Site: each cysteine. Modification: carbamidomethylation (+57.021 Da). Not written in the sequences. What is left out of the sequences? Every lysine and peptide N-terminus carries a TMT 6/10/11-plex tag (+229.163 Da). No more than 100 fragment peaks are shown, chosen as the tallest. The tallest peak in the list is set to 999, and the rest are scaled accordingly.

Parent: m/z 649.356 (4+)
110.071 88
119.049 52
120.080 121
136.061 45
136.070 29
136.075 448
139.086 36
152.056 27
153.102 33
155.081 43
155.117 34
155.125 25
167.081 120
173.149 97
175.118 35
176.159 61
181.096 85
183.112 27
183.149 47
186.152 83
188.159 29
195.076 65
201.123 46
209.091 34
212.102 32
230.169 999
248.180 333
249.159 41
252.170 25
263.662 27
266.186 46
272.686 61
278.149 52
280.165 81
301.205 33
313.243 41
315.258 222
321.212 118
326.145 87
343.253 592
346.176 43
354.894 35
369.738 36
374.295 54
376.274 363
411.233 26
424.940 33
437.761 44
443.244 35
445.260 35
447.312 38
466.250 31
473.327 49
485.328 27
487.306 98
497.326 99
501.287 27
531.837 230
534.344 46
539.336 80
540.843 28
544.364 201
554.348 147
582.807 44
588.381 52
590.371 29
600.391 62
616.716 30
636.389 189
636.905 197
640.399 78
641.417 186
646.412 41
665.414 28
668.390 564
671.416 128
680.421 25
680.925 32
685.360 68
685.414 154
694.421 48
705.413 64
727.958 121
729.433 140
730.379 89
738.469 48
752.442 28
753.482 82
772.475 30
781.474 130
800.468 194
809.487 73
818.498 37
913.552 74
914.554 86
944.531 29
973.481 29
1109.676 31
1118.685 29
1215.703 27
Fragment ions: 136.08 Imm-Y; 212.10 internal PGG; 230.17 whole tag; 315.26 a1; 326.15 internal PGGN; 343.25 b1; 376.27 y1; 497.33 b3; 531.84 y5-H3PO4^2; 539.34 y2; 554.35 b4; 588.38 y6-H3PO4^2; 636.39 y3; 636.91 y7-H3PO4^2; 640.40 a5; 668.39 b5; 705.41 y4-H3PO4; 753.48 a6; 781.47 b6; 944.53 b7
Peptide call: IPGGNIYIS(ph)PLKS(ph)PYK, probability 0.70 or IPGGNIY(ph)ISPLKS(ph)PYK, probability 0.30
The doubt is over which residue is modified.
From protein: Retinoblastoma-associated protein (RB1, P06400)
Location: 799-814
Neutral mass: 2593.395 Da

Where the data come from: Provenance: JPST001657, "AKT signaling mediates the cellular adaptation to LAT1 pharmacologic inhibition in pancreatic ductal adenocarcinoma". The sample was taken from Homo sapiens. Proteins were cut into peptides with trypsin. MS used: Q Exactive.